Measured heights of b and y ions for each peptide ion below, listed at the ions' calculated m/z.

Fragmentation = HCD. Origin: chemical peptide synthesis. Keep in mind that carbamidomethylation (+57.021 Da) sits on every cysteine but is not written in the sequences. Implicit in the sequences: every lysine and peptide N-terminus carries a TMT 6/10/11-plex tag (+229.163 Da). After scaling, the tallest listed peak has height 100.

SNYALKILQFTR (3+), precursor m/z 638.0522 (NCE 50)
665.346	100 = b_4
175.119	97 = y_1
431.245	95 = b_2
594.308	93 = b_3
568.347	64 = b_6++
778.430	49 = b_5
317.202	46 = b_1
664.378	17 = y_5
777.462	17 = y_6
276.167	14 = y_2
423.235	14 = y_3
624.889	12 = b_7++
551.294	11 = y_4
567.863	3 = y_7++
681.431	3 = b_8++
624.406	2 = y_8++
1134.720	2 = y_7
1247.804	2 = y_8
1318.841	2 = y_9

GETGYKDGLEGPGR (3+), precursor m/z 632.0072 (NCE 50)
386.215	100 = y_4
685.363	86 = y_7
175.119	55 = y_1
574.303	38 = b_4
416.234	37 = b_2
605.329	24 = b_7++
287.192	22 = b_1
329.193	19 = y_3
517.282	19 = b_3
737.367	19 = b_5
633.840	14 = b_8++
800.390	9 = y_8
515.257	8 = y_5
547.816	5 = b_6++
232.140	4 = y_2
628.341	4 = y_6
690.382	2 = b_9++

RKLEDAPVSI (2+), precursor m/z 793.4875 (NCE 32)
550.845	100 = b_5++
684.424	26 = b_8++
586.364	17 = b_6++
727.940	17 = b_9++
634.890	15 = b_7++
1100.683	11 = b_5
415.255	5 = y_4
486.292	5 = y_5
1171.720	4 = b_6
219.134	3 = y_2
386.271	1 = b_1
985.656	1 = b_4
1367.841	1 = b_8

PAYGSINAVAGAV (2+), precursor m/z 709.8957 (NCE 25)
1003.541	100 = b_8
1102.609	59 = b_9
818.461	33 = b_6
317.182	26 = y_4
932.504	26 = b_7
189.123	22 = y_2
246.145	15 = y_3
561.323	15 = b_3
705.377	15 = b_5
1173.646	15 = b_10
118.086	7 = y_1

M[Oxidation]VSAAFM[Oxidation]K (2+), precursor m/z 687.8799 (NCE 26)
377.206	100 = b_1
376.276	76 = y_1
476.274	59 = b_2
670.380	51 = y_3
705.380	37 = b_5
899.486	37 = y_6
634.343	34 = b_4
741.417	34 = y_4
812.454	28 = y_5
998.554	27 = y_7
523.311	24 = y_2
563.306	23 = b_3
852.449	11 = b_6

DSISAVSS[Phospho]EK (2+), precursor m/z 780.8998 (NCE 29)
376.276	100 = y_1
802.451	87 = b_6
703.382	67 = b_5
505.318	61 = y_2
345.197	57 = b_1
545.313	57 = b_3
432.229	45 = b_2
632.345	34 = b_4
889.483	18 = b_7
1016.486	13 = y_7
672.317	10 = y_3